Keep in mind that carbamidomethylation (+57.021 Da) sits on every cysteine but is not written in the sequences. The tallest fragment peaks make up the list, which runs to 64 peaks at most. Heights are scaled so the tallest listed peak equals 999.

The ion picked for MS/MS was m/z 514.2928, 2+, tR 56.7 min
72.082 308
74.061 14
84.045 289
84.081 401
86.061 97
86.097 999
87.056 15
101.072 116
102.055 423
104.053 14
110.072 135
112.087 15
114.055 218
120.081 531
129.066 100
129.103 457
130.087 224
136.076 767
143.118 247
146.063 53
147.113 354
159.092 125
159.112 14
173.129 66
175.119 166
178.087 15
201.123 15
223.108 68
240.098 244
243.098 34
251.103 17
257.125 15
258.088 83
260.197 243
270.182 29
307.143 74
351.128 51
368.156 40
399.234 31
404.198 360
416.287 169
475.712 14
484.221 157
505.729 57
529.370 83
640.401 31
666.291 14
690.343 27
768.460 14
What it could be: {"(+42.01)-AEQQLGVLK": 0.99}
PTMs: acetylation on the N-terminus; Precursor error: +0.1 ppm; Share of listed intensity explained: 56%; Backbone bonds with an ion: 6 of 8; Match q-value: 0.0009; Neutral mass: 1026.571 Da
Peaks accounted for: 72.08 = V immonium; 84.05 = E-H2O immonium; 84.08 = K-NH3 immonium; 86.06 = a1; 86.10 = L/I immonium; 101.07 = Q immonium; 102.06 = E immonium; 114.06 = b1; 129.10 = y1-H2O; 130.09 = y1-NH3; 147.11 = y1; 243.10 = b2; 260.20 = y2; 270.18 = internal LGV; 416.29 = y4; 529.37 = y5; 640.40 = y6-NH3; 768.46 = y7-NH3

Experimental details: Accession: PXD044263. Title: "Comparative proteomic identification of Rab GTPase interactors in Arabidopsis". Taxon: Arabidopsis thaliana. Recorded for this sample: strain: Col-0; material: roots; treatment: naphthyl acetic acid; dose: 5 µM; time: 3 days after treatment (17 days growth); medium: 0.3x Murashige and Skoog, 1% sucrose, liquid; extract: anti-GFP co-immunoprecipitation of crosslinked microsomes. Digestion was done with trypsin. Mass spectrometer used: Q Exactive.